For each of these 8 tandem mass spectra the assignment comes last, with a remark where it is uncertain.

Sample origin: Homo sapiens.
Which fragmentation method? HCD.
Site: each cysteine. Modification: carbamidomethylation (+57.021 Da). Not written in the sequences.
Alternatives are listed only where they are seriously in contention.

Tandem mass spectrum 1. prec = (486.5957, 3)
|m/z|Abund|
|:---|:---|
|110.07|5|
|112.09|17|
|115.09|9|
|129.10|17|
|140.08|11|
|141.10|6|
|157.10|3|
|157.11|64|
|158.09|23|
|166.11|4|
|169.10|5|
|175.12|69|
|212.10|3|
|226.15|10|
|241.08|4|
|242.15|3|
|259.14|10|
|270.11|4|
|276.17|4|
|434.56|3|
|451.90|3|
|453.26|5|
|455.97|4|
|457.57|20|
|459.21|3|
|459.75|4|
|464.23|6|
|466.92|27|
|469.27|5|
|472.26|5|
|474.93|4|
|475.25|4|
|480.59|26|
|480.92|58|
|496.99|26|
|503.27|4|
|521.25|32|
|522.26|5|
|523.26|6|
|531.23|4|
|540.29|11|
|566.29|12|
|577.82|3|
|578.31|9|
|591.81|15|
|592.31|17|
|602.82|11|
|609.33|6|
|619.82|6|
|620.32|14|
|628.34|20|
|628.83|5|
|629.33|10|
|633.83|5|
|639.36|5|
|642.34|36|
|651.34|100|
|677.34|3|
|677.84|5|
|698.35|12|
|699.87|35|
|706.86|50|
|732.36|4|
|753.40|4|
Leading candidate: RM[Oxidation]YYPPFRRR
P(correct): 45%
Close rivals: -
Measured neutral mass: 1456.765 Da
Annotated peaks:
- 112.09: imm. R-NH3
- 157.11: y1-H2O+
- 158.09: y1-NH3+
- 166.11: y2++
- 175.12: y1+
- 480.59: parent-H2O+++
- 480.92: parent-NH3+++
- 577.82: y8++
- 642.34: b9++
- 651.34: y9++

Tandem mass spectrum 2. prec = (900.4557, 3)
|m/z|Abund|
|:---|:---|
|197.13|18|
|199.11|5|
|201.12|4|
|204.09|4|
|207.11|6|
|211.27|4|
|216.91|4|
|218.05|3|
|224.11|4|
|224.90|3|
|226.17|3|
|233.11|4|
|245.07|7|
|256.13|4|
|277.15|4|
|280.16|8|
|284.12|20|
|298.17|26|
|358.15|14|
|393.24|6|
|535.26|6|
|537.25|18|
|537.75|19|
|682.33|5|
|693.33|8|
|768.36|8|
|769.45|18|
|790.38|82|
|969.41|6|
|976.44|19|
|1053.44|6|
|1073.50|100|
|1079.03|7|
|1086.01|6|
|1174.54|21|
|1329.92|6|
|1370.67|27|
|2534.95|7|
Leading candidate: EDIVMTQTPLSLPVTPGEPASISCR selected as M+1
P(correct): 90%
Close rivals: -
Measured neutral mass: 2698.345 Da (M+1 peak)
Annotated peaks:
- 197.13: internal PV
- 199.11: internal TP
- 201.12: internal LS
- 245.07: b2+
- 256.13: internal TPG
- 280.16: internal PLS-H2O
- 284.12: internal PGE
- 298.17: internal PLS
- 358.15: b3+
- 535.26: y4+
- 537.25: y10++
- 537.75: y10++ isotope
- 693.33: y6+
- 790.38: y7+
- 976.44: y9+
- 1073.50: y10+
- 1174.54: y11+
- 1370.67: y13+

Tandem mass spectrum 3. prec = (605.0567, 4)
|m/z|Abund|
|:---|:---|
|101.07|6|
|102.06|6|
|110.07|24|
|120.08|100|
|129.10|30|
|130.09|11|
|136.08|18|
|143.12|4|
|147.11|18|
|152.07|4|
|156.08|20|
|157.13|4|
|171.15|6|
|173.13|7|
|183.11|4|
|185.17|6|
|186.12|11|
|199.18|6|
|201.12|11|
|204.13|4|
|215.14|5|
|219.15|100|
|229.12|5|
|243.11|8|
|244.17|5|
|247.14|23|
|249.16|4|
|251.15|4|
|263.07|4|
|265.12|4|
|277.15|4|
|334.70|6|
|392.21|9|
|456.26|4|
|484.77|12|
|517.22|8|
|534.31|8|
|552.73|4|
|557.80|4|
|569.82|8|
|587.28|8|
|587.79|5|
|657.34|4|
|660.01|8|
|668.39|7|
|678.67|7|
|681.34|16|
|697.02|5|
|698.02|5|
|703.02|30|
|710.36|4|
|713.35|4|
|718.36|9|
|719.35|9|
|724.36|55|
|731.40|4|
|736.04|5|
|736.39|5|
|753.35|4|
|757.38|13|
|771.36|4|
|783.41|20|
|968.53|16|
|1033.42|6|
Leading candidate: FVEGAREVEM[Oxidation]DAVGKDGRVISH
P(correct): 99%
Close rivals: -
Precursor error: +7.1 ppm | Measured neutral mass: 2416.198 Da
Annotated peaks:
- 102.06: imm. E
- 110.07: imm. H
- 120.08: imm. F
- 156.08: y1+
- 173.13: internal IS-CO
- 183.11: internal IS-H2O
- 186.12: internal GK
- 201.12: internal IS
- 219.15: a2+
- 229.12: internal VE
- 243.11: y2+
- 247.14: b2+
- 263.07: internal M[Oxidation]D
- 334.70: y6++
- 392.21: y7++
- 456.26: y8++
- 484.77: y9++
- 534.31: y10++
- 569.82: y11++
- 668.39: y6+
- 681.34: y19+++
- 724.36: y20+++
- 757.38: y21+++
- 783.41: y7+
- 968.53: y9+

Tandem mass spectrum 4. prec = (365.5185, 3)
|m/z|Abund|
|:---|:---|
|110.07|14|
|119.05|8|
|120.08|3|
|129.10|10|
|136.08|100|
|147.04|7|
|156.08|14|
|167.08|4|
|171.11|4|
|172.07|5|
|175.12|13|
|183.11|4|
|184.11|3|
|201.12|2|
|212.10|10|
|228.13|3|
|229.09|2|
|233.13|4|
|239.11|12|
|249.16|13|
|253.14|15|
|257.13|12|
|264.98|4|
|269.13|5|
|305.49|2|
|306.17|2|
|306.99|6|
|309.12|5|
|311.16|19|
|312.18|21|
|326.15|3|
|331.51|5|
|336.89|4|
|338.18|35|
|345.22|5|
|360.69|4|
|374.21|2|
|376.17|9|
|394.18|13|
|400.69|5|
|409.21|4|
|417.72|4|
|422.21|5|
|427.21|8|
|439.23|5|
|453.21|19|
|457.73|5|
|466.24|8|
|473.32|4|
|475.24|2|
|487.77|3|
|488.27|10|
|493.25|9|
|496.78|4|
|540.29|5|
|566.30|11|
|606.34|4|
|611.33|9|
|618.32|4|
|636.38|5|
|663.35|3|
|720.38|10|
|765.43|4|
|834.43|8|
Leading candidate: YPNGGLVHTH
P(correct): 99%
Close rivals: -
Precursor error: +2.9 ppm | Measured neutral mass: 1093.534 Da
Annotated peaks:
- 110.07: imm. H
- 136.08: imm. Y
- 156.08: y1+
- 171.11: internal GL
- 172.07: internal NG
- 184.11: internal PN-CO
- 212.10: internal PN
- 228.13: internal GGL
- 229.09: internal NGG
- 233.13: a2+
- 239.11: y2-H2O+
- 257.13: y2+
- 269.13: internal PNG
- 311.16: y9+++
- 326.15: internal PNGG
- 338.18: internal VHT
- 360.69: y7++
- 376.17: y3-H2O+
- 394.18: y3+
- 409.21: y8-NH3++
- 417.72: y8++
- 439.23: internal PNGGL
- 457.73: y9-NH3++
- 466.24: y9++
- 475.24: y4-H2O+
- 493.25: y4+
- 606.34: y5+
- 663.35: y6+
- 720.38: y7+
- 834.43: y8+

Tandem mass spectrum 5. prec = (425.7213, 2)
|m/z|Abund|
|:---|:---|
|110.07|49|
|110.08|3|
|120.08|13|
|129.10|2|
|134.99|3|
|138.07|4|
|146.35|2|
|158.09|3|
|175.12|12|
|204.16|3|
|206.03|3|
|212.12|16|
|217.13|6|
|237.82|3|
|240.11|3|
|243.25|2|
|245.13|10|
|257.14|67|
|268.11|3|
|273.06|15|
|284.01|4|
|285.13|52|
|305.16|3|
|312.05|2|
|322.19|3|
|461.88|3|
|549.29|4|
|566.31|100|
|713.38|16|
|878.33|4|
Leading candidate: HFPFFR
P(correct): 95%
Close rivals: -
Precursor error: -0.6 ppm | Measured neutral mass: 849.428 Da
Annotated peaks:
- 110.07: imm. H
- 120.08: imm. F
- 158.09: y1-NH3+
- 175.12: y1+
- 217.13: internal FP-CO
- 245.13: internal FP
- 257.14: a2+
- 285.13: b2+
- 305.16: y2-NH3+
- 322.19: y2+
- 549.29: y4-NH3+
- 566.31: y4+
- 713.38: y5+

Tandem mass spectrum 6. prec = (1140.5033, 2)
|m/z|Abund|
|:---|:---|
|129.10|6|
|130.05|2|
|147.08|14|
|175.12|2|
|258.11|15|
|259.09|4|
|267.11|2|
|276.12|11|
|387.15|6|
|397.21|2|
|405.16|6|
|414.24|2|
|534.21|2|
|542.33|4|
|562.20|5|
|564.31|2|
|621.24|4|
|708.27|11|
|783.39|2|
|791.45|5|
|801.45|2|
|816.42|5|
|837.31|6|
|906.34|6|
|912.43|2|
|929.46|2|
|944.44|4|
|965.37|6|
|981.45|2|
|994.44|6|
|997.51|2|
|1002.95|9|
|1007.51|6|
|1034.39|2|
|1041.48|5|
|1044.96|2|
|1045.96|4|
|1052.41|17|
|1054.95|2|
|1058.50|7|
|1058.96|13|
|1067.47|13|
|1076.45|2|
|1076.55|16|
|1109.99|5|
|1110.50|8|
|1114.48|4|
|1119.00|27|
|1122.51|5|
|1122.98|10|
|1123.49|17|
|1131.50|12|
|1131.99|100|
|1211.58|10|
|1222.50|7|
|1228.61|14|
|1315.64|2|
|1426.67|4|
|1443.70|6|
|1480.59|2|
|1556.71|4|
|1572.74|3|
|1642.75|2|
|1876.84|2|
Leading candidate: [Carbamyl]-KLEKEEEEGISQESSEEEQ
P(correct): 99%
Close rivals: -
Precursor error: -0.2 ppm | Measured neutral mass: 2278.992 Da
Annotated peaks:
- 130.05: y1-NH3+
- 147.08: y1+
- 258.11: y2-H2O+
- 259.09: y2-NH3+
- 276.12: y2+
- 387.15: y3-H2O+
- 397.21: b3-NH3+
- 405.16: y3+
- 414.24: b3+
- 534.21: y4+
- 542.33: b4+
- 621.24: y5+
- 708.27: y6+
- 783.39: b6-NH3+
- 837.31: y7+
- 912.43: b7-NH3+
- 929.46: b7+
- 965.37: y8+
- 994.44: b17-NH3++
- 1002.95: b17++
- 1034.39: y9-H2O+
- 1041.48: b8-NH3+
- 1052.41: y9+
- 1054.95: y18++
- 1058.50: b8+
- 1058.96: b18-NH3++
- 1067.47: b18++
- 1131.50: parent-H2O++
- 1131.99: parent-NH3++
- 1211.58: b10-NH3+
- 1222.50: y11+
- 1228.61: b10+
- 1315.64: b11+
- 1426.67: b12-NH3+
- 1443.70: b12+
- 1480.59: y13+
- 1572.74: b13+
- 1642.75: b14-NH3+

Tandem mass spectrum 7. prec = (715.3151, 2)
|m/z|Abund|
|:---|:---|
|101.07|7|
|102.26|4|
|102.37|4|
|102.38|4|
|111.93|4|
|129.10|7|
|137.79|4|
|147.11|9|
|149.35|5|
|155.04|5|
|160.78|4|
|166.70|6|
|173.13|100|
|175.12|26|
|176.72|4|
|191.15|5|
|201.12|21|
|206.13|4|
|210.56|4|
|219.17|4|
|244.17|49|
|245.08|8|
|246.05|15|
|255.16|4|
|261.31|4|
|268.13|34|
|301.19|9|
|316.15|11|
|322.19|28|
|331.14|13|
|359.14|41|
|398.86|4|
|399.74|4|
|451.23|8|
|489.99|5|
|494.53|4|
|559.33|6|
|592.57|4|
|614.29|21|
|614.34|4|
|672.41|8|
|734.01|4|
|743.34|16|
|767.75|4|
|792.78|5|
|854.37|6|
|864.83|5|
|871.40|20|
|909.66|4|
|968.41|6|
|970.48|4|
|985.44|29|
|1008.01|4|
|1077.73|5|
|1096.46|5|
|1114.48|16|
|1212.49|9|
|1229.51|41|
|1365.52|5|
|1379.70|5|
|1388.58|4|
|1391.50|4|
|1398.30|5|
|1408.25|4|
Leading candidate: SLDENQEYEFR
P(correct): 99%
Close rivals: -
Precursor error: -0.1 ppm | Measured neutral mass: 1428.616 Da
Annotated peaks:
- 101.07: imm. Q
- 173.13: a2+
- 175.12: y1+
- 201.12: b2+
- 245.08: internal DE
- 316.15: b3+
- 322.19: y2+
- 451.23: y3+
- 614.29: y4+
- 743.34: y5+
- 854.37: y6-NH3+
- 871.40: y6+
- 968.41: y7-NH3+
- 985.44: y7+
- 1096.46: y8-H2O+
- 1114.48: y8+
- 1212.49: y9-NH3+
- 1229.51: y9+

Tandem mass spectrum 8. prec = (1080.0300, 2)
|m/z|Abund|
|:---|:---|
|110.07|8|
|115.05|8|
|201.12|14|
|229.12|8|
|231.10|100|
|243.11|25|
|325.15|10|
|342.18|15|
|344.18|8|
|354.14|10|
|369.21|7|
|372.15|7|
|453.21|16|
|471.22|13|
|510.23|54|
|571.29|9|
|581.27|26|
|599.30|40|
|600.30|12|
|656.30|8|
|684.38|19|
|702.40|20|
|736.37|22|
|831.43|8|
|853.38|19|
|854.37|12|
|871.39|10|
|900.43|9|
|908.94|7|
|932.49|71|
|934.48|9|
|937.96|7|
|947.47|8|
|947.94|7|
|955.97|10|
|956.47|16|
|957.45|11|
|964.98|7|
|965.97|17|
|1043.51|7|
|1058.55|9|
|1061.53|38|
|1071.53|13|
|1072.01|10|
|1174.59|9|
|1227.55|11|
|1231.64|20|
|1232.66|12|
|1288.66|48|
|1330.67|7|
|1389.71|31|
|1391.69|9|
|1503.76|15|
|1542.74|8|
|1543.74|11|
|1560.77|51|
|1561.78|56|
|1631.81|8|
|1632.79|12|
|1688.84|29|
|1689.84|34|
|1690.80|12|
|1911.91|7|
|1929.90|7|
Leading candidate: EVGGQGAGNTGGLEPVHPASLPD
P(correct): 99%
Close rivals: -
Precursor error: +7.6 ppm | Measured neutral mass: 2158.045 Da
Annotated peaks:
- 110.07: imm. H
- 115.05: internal GG
- 201.12: a2+
- 229.12: b2+
- 231.10: y2+
- 243.11: internal GGQ
- 325.15: b4-H2O+
- 342.18: internal VGGQ
- 344.18: y3+
- 369.21: internal PASL
- 453.21: b5-H2O+
- 471.22: b5+
- 510.23: b6-H2O+
- 581.27: b7-H2O+
- 599.30: y6+
- 656.30: b8+
- 736.37: y7+
- 853.38: b10-H2O+
- 854.37: b10-NH3+
- 871.39: b10+
- 900.43: y19-NH3++
- 908.94: y19++
- 932.49: y9+
- 955.97: b21-H2O++
- 956.47: b21-NH3++
- 957.45: y21-NH3++
- 964.98: b21++
- 965.97: y21++
- 1043.51: y10-H2O+
- 1061.53: y10+
- 1227.55: b14+
- 1231.64: y12+
- 1288.66: y13+
- 1389.71: y14+
- 1503.76: y15+
- 1542.74: b17-H2O+
- 1543.74: b17-NH3+
- 1631.81: y17+
- 1688.84: y18+
- 1689.84: y18+ isotope
- 1911.91: b21-NH3+